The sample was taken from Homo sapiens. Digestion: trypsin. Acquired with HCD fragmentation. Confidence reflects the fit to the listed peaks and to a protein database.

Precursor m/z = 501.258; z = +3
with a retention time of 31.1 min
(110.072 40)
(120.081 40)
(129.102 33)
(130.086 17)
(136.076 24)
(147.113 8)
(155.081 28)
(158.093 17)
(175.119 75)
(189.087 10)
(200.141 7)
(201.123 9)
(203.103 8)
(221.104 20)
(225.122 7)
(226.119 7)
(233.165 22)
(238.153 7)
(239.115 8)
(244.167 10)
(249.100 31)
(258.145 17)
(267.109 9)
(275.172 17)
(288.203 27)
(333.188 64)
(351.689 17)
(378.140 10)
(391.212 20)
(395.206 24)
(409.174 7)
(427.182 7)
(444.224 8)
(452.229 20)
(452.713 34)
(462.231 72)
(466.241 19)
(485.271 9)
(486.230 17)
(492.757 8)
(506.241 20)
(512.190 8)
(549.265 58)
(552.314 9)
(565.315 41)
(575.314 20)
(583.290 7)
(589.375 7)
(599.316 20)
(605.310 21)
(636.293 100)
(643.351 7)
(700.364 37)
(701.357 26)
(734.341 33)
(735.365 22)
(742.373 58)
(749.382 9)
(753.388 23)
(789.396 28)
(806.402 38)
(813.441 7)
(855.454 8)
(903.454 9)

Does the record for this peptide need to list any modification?
No, none to report.

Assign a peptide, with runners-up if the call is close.
NKQDLPGLSSESAR, 0.99

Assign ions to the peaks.
| m/z | ion |
|---|---|
| 175.12 | y1 |
| 333.19 | y3 |
| 462.23 | y4 |
| 549.27 | y5 |
| 636.29 | y6 |
| 749.38 | y7 |
| 806.40 | y8 |
| 903.45 | y9 |
| 452.23 | y9^2+ |
| 486.23 | b4 |
| 599.32 | b5 |
| 753.39 | b7 |
| 158.09 | y1-NH3 |
| 444.22 | y4-H2O |
| 226.12 | b2-NH3 |
| 258.15 | internal GLS |
| 485.27 | internal KQDL |

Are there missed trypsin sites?
1 in total, after K2.

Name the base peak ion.
The ion y6 gives the peak at m/z 636.293; it corresponds to the last 6 residues (SSESAR), charge 1+.

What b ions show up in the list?
b4, b5 and b7.

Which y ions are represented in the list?
y1, y3, y4, y5, y6, y7, y8 and y9.